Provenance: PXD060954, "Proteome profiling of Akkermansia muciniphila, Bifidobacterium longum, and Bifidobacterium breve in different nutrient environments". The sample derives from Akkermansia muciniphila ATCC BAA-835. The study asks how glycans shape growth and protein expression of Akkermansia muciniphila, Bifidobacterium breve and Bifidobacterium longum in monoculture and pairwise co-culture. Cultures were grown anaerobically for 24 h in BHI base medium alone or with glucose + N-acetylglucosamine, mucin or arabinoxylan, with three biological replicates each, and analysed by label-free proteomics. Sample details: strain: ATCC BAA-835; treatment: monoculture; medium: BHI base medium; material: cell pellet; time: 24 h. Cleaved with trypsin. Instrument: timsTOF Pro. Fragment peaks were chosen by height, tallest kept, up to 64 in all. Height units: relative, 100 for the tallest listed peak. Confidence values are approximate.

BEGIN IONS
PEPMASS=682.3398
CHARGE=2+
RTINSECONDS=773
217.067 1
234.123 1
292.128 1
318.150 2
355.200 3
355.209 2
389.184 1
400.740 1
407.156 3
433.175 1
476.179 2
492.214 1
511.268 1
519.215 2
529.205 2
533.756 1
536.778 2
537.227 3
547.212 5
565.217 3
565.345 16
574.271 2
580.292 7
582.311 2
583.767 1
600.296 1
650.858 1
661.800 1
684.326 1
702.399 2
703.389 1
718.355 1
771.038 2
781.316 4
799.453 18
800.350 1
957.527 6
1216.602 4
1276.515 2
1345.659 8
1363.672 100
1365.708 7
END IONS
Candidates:
1) FGSDSAPHPIHAK [very high]
Monoisotopic mass: 1362.6680 Da
Precursor mass error: -2.2 ppm
Share of listed intensity explained: 79%
Cleavage: one end was not made by the enzyme
Assignments:
  292.13 b3
  355.21 y3
  407.16 b4
  476.18 b5-H2O
  536.78 y10++
  537.23 a6
  547.21 b6-H2O
  565.22 b6
  565.35 y5
  580.29 y11++
  582.31 int PHPIH
  600.30 y12-NH3++
  702.40 y6
  781.32 b8-H2O
  799.45 y7
  957.53 y9
  1216.60 y12
  1363.67 precursor